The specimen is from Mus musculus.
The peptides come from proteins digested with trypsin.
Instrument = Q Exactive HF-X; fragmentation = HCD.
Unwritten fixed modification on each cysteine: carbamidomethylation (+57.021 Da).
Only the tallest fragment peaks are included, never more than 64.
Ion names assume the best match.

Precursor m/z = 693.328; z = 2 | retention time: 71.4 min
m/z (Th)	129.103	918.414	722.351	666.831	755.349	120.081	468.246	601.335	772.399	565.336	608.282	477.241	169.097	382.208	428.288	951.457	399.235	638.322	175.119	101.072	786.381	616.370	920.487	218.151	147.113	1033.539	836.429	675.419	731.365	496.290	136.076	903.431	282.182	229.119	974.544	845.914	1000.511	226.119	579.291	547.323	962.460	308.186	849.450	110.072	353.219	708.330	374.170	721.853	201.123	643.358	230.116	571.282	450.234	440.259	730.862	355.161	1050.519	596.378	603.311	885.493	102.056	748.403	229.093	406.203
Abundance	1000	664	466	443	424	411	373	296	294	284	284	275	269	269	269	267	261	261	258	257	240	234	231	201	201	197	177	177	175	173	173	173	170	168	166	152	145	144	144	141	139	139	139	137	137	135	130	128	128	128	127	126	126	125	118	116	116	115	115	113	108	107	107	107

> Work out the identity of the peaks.
175.119	y1+
406.203	y4+
477.241	y5+
608.282	y6+
755.349	y7+
918.414	y8+
355.161	b3+
468.246	b4+
450.234	b4-H2O+
101.072	immonium Q
120.081	immonium F
136.076	immonium Y

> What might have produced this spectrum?
- [Gln->pyro-Glu]-QDKIYFMAGSSR	99%

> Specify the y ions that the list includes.
y1, y4, y5, y6, y7 and y8.